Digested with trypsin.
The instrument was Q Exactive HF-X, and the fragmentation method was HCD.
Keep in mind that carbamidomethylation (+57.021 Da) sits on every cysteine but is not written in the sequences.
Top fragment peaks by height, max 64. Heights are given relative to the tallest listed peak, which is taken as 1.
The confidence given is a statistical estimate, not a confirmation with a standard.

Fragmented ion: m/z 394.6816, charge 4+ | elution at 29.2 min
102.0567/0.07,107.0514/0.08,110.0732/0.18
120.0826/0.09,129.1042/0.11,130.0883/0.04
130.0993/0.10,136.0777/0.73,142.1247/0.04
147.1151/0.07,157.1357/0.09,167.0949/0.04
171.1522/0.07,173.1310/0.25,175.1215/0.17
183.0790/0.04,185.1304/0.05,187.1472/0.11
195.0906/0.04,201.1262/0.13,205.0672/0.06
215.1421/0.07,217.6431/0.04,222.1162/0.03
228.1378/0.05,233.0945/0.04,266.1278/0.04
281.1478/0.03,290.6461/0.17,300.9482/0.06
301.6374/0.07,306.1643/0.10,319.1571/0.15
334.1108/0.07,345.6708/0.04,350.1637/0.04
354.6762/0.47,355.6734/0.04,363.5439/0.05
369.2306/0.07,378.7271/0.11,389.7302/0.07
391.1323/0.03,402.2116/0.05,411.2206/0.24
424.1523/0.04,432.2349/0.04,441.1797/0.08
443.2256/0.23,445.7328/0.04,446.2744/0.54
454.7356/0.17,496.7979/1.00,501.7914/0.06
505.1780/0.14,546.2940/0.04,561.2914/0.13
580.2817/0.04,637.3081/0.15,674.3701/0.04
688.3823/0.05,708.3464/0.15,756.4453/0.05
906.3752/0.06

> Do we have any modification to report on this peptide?
The answer is yes: oxidation on M1.

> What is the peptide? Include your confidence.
{"M[Oxidation]GEGNYSLAGHHMR": "99%"}

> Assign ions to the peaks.
y1 (175.1215) | y2 (306.1643) | y3 (443.2256) | y3^2 (222.1162) | y4 (580.2817) | y4^2 (290.6461) | y5 (637.3081) | y5^2 (319.1571) | y6 (708.3464) | y6^2 (354.6762) | y7^2 (411.2206) | y8^2 (454.7356) | b2 (205.0672) | b3 (334.1108) | b4 (391.1323) | b5 (505.1780) | y8-H2O^2 (445.7328) | b5-CH4SO (441.1797) | internal-LA-CO (157.1357) | internal-GH-CO (167.0949) | internal-SL-CO (173.1310) | internal-LA (185.1304) | internal-GH (195.0906) | internal-SL (201.1262) | internal-AGH (266.1278) | Imm-E (102.0567) | Imm-H (110.0732) | Imm-Y (136.0777)